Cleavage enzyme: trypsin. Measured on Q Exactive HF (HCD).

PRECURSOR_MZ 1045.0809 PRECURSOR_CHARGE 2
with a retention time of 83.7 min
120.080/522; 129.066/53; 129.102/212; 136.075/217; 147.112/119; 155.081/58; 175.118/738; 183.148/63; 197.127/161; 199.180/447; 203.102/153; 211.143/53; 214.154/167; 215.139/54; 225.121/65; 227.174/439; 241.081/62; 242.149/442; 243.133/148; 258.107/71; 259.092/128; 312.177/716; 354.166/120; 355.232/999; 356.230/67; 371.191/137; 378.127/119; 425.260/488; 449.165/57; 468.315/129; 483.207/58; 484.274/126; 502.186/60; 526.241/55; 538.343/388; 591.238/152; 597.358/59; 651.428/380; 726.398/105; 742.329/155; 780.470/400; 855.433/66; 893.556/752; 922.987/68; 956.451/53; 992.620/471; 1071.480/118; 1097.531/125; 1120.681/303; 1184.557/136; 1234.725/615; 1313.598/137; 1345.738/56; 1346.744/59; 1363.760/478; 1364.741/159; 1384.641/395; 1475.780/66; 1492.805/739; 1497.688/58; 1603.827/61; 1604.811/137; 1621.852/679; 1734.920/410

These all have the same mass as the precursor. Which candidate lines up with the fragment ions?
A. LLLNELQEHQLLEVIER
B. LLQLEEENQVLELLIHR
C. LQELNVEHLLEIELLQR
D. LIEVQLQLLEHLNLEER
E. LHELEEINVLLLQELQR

Best fit: B
A count of matched b and y ions gives 2 for A, 21 for B, 4 for C, 2 for D and 1 for E.

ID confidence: very high
Fragment ions: 175.118 [y1] | 199.180 [a2] | 214.154 [internal-LQ-CO] | 215.139 [internal-LE-CO] | 225.121 [internal-LE-H2O] | 227.174 [b2] | 241.081 [internal-EE-H2O] | 242.149 [internal-LQ] | 243.133 [internal-LE] | 259.092 [internal-EE] | 312.177 [y2] | 355.232 [b3] | 371.191 [internal-QLE] | 425.260 [y3] | 468.315 [b4] | 484.274 [internal-LQLE] | 538.343 [y4] | 597.358 [b5] | 651.428 [y5] | 726.398 [b6] | 780.470 [y6] | 855.433 [b7] | 893.556 [y7] | 922.987 [y15-H2O^2] | 992.620 [y8] | 1097.531 [b9] | 1120.681 [y9] | 1234.725 [y10] | 1345.738 [y11-H2O] | 1346.744 [y11-NH3] | 1363.760 [y11] | 1475.780 [y12-NH3] | 1492.805 [y12] | 1603.827 [y13-H2O] | 1604.811 [y13-NH3] | 1621.852 [y13] | 1734.920 [y14]